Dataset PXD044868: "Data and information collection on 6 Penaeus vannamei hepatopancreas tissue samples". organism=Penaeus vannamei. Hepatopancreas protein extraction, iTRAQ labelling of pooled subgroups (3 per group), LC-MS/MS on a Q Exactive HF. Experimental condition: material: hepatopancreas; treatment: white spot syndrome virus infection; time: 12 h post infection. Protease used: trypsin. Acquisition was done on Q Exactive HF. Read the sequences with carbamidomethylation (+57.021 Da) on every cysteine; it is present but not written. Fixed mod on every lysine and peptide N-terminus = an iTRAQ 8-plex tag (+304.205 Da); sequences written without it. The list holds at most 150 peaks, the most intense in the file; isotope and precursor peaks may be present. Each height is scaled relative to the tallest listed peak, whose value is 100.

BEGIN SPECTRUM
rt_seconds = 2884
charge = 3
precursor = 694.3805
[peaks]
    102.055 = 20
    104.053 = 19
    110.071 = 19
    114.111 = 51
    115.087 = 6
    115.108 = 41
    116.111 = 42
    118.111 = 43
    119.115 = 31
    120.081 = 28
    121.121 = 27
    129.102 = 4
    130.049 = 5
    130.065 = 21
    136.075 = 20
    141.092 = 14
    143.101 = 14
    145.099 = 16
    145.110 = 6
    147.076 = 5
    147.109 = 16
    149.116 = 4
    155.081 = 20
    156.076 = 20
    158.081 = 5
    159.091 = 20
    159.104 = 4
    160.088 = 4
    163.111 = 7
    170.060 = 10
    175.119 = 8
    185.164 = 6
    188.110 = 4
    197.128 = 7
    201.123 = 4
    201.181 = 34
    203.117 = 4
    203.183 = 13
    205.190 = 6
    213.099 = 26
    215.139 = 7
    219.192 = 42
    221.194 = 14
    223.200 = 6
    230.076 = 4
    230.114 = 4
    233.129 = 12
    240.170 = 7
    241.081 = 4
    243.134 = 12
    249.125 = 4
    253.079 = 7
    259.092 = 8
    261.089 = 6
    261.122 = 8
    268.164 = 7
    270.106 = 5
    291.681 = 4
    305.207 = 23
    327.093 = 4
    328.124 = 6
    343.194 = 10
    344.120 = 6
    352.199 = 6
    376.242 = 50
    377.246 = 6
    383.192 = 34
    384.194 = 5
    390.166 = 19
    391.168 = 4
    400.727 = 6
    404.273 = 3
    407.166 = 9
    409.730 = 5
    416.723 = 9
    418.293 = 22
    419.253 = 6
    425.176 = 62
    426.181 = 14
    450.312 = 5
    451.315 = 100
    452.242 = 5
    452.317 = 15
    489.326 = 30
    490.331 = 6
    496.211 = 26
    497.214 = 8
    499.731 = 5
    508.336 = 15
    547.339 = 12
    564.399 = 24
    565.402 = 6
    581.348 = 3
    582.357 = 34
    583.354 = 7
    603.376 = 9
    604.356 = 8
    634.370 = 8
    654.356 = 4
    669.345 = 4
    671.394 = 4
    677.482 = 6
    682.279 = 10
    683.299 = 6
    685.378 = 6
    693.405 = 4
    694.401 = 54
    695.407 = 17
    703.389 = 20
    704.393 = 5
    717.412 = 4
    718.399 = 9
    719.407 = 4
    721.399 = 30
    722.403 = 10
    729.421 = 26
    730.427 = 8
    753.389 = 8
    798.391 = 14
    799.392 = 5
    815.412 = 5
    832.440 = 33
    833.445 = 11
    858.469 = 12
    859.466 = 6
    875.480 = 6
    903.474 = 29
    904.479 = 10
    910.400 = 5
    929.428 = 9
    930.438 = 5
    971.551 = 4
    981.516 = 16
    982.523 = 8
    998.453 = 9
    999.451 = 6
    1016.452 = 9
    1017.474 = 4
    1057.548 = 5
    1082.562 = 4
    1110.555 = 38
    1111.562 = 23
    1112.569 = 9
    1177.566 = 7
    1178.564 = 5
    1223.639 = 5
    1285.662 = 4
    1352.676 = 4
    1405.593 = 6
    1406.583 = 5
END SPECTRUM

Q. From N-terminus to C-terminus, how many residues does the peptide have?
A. 12 amino acid residues.

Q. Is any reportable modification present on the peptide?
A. No.

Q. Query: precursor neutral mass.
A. Result 2080.120 Da; calc: (m/z − 1.00728) × 3.

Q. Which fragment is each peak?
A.
451.315  y1
582.357  y2
291.681  y2^2+
729.421  y3
858.469  y4
971.551  y5
418.293  b1
547.339  b2
634.370  b3
721.399  b4
981.516  b6
1110.555  b7
1223.639  b8
1352.676  b9
1082.562  y6-H2O
703.389  b4-H2O
693.405  a4
390.166  int PYE
102.055  immonium E
104.053  immonium M
136.075  immonium Y
114.111  tag reporter
115.108  tag reporter
116.111  tag reporter
118.111  tag reporter
119.115  tag reporter
121.121  tag reporter
391.168  int PYE 13C
452.317  y1 13C
704.393  b4-H2O 13C
722.403  b4 13C
730.427  y3 13C
859.466  y4 13C
982.523  b6 13C
1111.562  b7 13C
1112.569  b7 13C2

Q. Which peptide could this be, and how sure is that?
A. IESSPYEIEFMK (confidence 0.90)

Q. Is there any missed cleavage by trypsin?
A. Missed sites: 0.